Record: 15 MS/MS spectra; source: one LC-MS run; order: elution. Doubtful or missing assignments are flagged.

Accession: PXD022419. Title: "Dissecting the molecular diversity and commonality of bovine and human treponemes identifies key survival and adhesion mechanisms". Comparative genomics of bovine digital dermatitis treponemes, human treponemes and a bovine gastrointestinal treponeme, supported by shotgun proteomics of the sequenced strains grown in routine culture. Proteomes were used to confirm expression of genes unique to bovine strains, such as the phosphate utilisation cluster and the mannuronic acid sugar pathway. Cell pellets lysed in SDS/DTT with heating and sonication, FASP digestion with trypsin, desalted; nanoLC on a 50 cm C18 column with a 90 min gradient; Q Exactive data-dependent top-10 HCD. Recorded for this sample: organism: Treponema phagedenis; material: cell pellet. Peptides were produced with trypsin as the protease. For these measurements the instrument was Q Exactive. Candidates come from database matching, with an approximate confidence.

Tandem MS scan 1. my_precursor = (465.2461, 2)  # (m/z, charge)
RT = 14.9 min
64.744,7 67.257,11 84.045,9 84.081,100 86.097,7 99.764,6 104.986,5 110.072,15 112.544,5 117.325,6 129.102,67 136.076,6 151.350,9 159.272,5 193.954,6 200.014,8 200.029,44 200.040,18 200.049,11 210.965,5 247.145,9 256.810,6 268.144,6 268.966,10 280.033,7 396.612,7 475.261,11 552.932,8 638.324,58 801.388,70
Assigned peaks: 84.045 (immonium Q-NH3), 84.081 (immonium K-NH3), 136.076 (immonium Y), 475.261 (y4+), 638.324 (y5+), 801.388 (y6+)
Best hit: KYYAQTR
Confidence: likely
Could also be: none close

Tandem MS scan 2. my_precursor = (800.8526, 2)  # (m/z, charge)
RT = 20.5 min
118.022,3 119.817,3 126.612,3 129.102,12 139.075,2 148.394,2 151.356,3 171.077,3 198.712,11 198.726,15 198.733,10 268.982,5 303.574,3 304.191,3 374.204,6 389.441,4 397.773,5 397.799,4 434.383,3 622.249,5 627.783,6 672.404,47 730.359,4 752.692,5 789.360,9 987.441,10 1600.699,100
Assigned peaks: -
Best hit: unknown

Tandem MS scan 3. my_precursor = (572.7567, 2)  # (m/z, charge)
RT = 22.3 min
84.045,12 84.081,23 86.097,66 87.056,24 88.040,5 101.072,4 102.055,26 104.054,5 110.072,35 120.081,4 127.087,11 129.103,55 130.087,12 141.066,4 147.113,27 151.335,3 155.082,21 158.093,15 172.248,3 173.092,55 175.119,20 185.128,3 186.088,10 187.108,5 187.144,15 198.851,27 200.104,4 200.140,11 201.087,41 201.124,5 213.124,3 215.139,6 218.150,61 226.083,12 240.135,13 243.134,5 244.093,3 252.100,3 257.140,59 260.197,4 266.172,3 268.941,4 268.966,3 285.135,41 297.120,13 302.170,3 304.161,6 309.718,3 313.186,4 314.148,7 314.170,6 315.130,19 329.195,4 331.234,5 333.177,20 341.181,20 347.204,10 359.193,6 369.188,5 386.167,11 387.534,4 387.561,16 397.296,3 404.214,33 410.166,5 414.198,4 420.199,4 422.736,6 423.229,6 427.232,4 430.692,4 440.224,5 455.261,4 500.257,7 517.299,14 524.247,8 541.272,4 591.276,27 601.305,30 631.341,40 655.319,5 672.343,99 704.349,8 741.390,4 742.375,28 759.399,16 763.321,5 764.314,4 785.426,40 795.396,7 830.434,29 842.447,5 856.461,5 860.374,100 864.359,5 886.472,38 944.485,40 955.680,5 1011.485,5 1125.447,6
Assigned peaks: 84.045 (immonium E-H2O), 88.040 (immonium D), 102.055 (immonium E), 110.072 (immonium H), 120.081 (immonium F), 158.093 (y1-NH3+), 175.119 (y1+), 257.140 (a2+), 285.135 (b2+), 304.161 (y2+), 430.692 (y8++), 591.276 (y5+), 763.321 (y7+), 860.374 (y8+)
Best hit: HFPGDGTEER
Confidence: toss-up
Could also be: none close
Likely interfering peptide: AENAQNLADAK [z=2] - 147.113 (y1+), 201.087 (b2+), 218.150 (y2+), 315.130 (b3+), 333.177 (y3+), 386.167 (b4+), 404.214 (y4+), 517.299 (y5+), 631.341 (y6+), 759.399 (y7+), 830.434 (y8+), 944.485 (y9+)

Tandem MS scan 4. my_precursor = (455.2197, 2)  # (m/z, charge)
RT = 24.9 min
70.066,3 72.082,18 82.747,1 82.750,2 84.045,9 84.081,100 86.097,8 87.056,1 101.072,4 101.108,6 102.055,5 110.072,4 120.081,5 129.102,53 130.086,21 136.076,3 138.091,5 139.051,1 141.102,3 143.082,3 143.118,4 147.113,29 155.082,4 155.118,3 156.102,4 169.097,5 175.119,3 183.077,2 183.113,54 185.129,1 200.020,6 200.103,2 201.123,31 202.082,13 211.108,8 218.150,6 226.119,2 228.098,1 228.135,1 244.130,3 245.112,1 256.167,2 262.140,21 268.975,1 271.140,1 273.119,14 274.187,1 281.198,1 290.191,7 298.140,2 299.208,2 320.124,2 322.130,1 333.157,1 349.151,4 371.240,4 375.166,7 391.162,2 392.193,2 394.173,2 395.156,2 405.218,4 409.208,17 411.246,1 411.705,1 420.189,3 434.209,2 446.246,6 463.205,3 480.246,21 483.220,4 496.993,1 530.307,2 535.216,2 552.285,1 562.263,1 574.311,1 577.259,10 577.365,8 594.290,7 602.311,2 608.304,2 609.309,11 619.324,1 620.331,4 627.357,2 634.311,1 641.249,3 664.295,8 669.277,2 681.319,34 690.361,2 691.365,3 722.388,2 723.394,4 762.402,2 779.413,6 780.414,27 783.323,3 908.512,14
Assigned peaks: 72.082 (immonium V), 84.045 (immonium E-H2O), 84.081 (immonium K-NH3), 87.056 (immonium N), 101.108 (immonium K), 102.055 (a1+), 120.081 (immonium F), 129.102 (y1-H2O+), 130.086 (y1-NH3+), 147.113 (y1+), 201.123 (a2+), 211.108 (b2-H2O+), 244.130 (y2-H2O+), 245.112 (y2-NH3+), 262.140 (y2+), 273.119 (int SNA), 298.140 (b3-H2O+), 333.157 (int NAF), 409.208 (y3+), 420.189 (int SNAF), 480.246 (y4+), 483.220 (b5-H2O+), 577.259 (y5-NH3+), 594.290 (y5+), 664.295 (y6-NH3+), 681.319 (y6+)
Best hit: EVSNAFDK
Confidence: near certain
Could also be: none close
Mods: none | Cleavages seen: 6 of 7 | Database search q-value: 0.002

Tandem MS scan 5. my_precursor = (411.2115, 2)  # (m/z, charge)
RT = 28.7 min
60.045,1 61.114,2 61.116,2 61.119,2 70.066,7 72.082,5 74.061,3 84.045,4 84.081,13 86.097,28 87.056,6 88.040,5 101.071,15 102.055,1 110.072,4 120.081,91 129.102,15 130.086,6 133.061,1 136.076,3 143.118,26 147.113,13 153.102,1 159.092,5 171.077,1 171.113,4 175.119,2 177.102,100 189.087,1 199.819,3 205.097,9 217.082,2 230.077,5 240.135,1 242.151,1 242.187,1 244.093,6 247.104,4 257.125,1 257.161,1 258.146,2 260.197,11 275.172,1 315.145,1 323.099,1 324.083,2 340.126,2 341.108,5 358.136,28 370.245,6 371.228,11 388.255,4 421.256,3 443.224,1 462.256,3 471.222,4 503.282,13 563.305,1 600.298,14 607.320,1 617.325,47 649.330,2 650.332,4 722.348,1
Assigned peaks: 84.045 (immonium Q-NH3), 84.081 (immonium K-NH3), 86.097 (immonium L/I), 87.056 (immonium N), 88.040 (immonium D), 101.071 (immonium Q), 120.081 (immonium F), 129.102 (y1-H2O+), 130.086 (y1-NH3+), 147.113 (y1+), 177.102 (a2+), 205.097 (b2+), 230.077 (int ND), 242.151 (int QL), 242.187 (y2-H2O+), 244.093 (int DQ), 260.197 (y2+), 358.136 (int NDQ), 370.245 (y3-H2O+), 371.228 (y3-NH3+), 388.255 (y3+), 471.222 (int NDQL), 503.282 (y4+), 600.298 (y5-NH3+), 617.325 (y5+)
Best hit: GFNDQLK
Confidence: very likely
Could also be: none close
Mods: none | Cleavages seen: 5 of 6 | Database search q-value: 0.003

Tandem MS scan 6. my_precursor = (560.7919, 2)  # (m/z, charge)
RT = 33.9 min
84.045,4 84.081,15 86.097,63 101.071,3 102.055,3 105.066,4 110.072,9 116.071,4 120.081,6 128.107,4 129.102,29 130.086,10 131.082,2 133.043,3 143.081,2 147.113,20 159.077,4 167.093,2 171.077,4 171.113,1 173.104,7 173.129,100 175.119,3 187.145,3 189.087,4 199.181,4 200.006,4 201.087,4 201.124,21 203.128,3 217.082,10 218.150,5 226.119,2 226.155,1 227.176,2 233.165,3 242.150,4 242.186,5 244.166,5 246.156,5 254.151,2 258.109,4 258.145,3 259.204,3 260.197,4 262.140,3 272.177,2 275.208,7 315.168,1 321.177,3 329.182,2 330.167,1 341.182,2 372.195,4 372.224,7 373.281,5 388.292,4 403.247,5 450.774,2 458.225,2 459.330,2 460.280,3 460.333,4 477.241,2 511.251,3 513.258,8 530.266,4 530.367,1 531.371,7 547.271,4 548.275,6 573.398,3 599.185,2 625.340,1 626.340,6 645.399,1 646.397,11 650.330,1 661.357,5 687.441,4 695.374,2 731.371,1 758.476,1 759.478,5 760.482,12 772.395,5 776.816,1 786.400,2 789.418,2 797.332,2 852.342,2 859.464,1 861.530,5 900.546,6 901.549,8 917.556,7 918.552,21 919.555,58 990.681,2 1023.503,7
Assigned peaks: -
Best hit: no peptide assigned

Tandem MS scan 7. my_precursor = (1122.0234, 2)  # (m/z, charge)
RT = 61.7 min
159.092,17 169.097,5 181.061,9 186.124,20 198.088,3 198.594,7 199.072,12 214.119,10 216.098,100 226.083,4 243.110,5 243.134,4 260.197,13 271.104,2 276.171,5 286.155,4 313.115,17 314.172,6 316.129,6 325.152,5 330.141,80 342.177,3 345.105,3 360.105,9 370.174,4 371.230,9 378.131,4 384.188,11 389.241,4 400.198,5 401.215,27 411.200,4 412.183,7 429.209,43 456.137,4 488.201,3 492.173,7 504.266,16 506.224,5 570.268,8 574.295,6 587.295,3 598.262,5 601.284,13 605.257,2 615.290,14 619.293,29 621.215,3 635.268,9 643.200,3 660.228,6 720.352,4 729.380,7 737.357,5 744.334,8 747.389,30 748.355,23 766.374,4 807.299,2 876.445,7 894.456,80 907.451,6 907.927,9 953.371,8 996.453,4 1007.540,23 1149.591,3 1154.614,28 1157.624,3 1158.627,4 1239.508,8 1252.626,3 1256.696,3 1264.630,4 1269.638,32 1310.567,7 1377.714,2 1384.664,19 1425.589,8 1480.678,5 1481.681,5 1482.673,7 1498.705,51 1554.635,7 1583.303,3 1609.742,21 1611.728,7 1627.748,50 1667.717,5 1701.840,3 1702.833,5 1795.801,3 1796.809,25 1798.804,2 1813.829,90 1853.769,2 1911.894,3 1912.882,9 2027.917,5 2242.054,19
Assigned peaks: -
Best hit: not identified
Part of the spectrum fits: SQNVWENDDFIFKDDEIK [z=2] - 216.098 (b2+), 260.197 (y2+), 330.141 (b3+), 389.241 (y3+), 429.209 (b4+), 504.266 (y4+), 615.290 (b5+), 619.293 (y5+), 744.334 (b6+), 747.389 (y6+), 894.456 (y7+), 1007.540 (y8+), 1154.614 (y9+), 1269.638 (y10+), 1384.664 (y11+), 1498.705 (y12+), 1627.748 (y13+), 1813.829 (y14+)

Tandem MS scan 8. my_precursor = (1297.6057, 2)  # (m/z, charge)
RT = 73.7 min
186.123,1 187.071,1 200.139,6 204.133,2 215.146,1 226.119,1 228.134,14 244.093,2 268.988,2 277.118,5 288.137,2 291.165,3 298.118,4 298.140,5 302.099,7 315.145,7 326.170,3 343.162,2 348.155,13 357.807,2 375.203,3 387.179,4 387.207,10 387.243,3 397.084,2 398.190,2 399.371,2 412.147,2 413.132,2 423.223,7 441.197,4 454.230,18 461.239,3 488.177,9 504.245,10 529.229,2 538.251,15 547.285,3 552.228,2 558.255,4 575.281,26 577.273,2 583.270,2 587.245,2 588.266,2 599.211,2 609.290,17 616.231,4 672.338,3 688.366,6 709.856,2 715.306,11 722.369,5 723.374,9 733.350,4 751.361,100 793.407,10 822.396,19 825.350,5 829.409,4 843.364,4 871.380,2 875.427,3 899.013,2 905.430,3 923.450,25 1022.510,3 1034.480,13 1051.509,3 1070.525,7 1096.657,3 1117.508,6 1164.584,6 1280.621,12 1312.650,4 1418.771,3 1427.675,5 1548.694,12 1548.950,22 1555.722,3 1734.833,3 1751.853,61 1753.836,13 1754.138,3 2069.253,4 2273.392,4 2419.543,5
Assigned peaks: -
Best hit: unidentified

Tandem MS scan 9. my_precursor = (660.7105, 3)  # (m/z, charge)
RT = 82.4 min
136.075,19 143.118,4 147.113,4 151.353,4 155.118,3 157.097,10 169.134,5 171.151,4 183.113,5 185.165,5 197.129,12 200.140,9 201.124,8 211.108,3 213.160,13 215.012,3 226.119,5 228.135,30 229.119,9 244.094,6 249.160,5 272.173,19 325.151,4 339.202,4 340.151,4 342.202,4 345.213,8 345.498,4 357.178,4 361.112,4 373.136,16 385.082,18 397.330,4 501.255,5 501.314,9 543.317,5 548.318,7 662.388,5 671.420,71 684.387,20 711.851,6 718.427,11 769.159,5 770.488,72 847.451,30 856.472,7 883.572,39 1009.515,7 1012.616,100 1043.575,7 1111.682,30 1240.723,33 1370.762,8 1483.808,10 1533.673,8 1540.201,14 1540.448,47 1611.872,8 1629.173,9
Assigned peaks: -
Best hit: not identified

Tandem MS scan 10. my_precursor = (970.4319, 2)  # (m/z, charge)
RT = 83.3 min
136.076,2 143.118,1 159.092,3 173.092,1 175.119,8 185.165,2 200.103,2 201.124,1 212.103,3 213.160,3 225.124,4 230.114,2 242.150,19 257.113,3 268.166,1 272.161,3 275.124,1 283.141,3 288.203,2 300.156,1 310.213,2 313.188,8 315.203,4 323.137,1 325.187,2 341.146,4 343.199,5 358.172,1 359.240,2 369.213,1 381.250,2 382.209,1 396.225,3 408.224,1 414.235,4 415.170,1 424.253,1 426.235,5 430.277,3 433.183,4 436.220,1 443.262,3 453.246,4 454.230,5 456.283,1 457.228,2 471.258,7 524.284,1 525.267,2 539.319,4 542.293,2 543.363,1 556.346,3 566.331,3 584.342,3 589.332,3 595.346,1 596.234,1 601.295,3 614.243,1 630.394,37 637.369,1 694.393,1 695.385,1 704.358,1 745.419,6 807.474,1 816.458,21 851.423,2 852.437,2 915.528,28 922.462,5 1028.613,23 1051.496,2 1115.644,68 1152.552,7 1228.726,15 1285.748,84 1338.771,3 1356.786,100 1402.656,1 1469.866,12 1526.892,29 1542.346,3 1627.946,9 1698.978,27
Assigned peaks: -
Best hit: unassigned
Part of the spectrum fits: IQATGIAGLSIVADSLAAIR [z=2] - 175.119 (y1+), 242.150 (b2+), 288.203 (y2+), 313.188 (b3+), 359.240 (y3+), 414.235 (b4+), 430.277 (y4+), 471.258 (b5+), 543.363 (y5+), 584.342 (b6+), 630.394 (y6+), 745.419 (y7+), 816.458 (y8+), 915.528 (y9+), 1028.613 (y10+), 1115.644 (y11+), 1228.726 (y12+), 1285.748 (y13+), 1356.786 (y14+), 1469.866 (y15+), 1526.892 (y16+), 1627.946 (y17+), 1698.978 (y18+)

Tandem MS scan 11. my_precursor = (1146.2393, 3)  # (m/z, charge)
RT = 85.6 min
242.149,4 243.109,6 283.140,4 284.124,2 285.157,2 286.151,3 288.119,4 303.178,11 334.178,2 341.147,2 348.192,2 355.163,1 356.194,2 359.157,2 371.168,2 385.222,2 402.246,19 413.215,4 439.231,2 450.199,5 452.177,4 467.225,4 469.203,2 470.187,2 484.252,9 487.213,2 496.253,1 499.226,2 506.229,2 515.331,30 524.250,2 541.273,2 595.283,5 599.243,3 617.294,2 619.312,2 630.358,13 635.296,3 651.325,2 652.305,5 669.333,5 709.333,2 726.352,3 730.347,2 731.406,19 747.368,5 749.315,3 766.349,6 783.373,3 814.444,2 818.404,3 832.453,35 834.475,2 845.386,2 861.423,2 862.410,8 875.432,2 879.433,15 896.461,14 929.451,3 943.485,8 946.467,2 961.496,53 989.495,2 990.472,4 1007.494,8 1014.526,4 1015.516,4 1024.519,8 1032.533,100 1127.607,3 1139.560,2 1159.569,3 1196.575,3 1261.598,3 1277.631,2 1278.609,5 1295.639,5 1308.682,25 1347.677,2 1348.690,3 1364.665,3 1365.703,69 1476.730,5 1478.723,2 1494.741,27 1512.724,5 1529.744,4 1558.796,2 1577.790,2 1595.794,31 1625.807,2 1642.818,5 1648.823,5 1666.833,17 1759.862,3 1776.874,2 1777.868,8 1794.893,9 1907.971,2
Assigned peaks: -
Best hit: unassigned

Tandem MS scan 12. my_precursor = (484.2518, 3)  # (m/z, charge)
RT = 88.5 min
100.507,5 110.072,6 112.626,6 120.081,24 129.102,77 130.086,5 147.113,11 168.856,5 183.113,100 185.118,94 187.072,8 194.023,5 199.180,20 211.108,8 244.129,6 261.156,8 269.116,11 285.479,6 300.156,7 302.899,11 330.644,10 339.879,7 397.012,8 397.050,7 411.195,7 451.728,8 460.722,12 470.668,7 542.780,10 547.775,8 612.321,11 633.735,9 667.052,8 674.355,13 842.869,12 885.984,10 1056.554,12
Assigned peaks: -
Best hit: unknown

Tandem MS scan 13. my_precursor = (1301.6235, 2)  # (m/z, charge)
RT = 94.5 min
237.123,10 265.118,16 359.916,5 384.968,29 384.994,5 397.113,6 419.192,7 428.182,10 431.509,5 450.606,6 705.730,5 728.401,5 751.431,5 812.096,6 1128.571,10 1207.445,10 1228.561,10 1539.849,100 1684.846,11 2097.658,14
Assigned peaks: -
Best hit: unidentified

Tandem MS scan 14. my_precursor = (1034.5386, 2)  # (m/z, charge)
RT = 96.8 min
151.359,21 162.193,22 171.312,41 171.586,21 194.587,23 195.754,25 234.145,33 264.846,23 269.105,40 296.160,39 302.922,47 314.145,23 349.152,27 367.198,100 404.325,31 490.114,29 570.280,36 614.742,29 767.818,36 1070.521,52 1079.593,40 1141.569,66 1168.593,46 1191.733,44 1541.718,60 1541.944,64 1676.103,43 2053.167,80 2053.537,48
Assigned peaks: -
Best hit: no reliable match

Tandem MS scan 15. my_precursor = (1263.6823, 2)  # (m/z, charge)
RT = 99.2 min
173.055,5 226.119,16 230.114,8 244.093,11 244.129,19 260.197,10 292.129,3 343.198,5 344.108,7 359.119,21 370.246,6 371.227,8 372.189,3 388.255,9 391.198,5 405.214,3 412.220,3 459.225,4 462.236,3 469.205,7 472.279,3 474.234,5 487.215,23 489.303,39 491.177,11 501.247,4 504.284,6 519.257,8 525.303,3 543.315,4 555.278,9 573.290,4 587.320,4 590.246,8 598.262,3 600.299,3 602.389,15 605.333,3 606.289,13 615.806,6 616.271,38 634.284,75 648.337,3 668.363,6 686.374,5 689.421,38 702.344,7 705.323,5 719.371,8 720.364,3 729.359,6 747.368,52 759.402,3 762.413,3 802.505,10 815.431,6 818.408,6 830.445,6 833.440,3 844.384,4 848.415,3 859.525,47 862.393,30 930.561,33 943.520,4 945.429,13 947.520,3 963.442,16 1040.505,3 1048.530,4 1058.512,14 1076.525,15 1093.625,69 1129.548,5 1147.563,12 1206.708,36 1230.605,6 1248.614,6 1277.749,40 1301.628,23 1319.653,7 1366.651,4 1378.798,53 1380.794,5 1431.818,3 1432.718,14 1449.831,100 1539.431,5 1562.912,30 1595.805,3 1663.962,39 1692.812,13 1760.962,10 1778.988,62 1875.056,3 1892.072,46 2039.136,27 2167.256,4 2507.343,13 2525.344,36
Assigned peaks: -
Best hit: no reliable match
Part of the spectrum fits: DGADKFIDTIATAIYAGLSITQLK [z=2] - 173.055 (b2+), 244.093 (b3+), 260.197 (y2+), 359.119 (b4+), 388.255 (y3+), 487.215 (b5+), 489.303 (y4+), 602.389 (y5+), 634.284 (b6+), 689.421 (y6+), 747.368 (b7+), 802.505 (y7+), 859.525 (y8+), 862.393 (b8+), 930.561 (y9+), 963.442 (b9+), 1076.525 (b10+), 1093.625 (y10+), 1147.563 (b11+), 1206.708 (y11+), 1248.614 (b12+), 1277.749 (y12+), 1319.653 (b13+), 1378.798 (y13+), 1449.831 (y14+), 1562.912 (y15+), 1595.805 (b15+), 1663.962 (y16+), 1778.988 (y17+), 1892.072 (y18+), 2039.136 (y19+)